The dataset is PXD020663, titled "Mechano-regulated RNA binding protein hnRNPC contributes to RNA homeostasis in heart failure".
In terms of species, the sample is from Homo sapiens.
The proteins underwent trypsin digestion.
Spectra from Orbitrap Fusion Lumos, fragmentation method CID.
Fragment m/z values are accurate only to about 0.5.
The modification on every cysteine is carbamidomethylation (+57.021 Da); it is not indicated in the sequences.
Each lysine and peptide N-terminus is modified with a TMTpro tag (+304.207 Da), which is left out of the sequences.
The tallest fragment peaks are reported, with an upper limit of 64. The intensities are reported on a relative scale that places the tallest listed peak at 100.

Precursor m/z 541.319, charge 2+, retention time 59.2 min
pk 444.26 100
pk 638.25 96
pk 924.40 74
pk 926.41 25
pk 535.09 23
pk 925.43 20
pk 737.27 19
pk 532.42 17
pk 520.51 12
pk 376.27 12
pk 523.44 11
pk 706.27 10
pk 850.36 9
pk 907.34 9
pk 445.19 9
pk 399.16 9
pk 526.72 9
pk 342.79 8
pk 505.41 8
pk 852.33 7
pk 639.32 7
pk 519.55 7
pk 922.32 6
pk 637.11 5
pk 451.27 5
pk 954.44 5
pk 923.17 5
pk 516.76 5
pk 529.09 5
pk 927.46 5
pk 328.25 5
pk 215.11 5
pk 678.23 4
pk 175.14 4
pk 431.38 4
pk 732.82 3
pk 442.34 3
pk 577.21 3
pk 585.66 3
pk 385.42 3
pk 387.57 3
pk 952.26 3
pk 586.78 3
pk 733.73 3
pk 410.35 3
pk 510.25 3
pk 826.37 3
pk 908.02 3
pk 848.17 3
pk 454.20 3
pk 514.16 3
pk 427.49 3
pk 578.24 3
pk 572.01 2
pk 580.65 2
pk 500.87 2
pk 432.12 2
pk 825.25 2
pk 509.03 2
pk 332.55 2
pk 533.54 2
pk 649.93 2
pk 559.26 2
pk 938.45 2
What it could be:
1. AFDVLGR | near certain
Formula: C43[13C]7H81N11[15N]2O13
Calculated monoisotopic mass: 1080.6252 Da
Explained intensity: 50%
Bond coverage: 6 of 6
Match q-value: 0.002
Taxon: Homo sapiens
Observed mass: 1080.623 Da
Stretches of unproven order: none
Peak assignments: {"y1": 175.14, "y4": 444.26, "y5": 559.26, "y6": 706.27, "b1": 376.27, "b2": 523.44, "b3": 638.25, "b4": 737.27, "b5": 850.36, "b6": 907.34, "y2-NH3": 215.11, "b2-H2O": 505.41, "parent-H2O++": 532.42, "y4 M+1": 445.19, "b3 M+1": 639.32}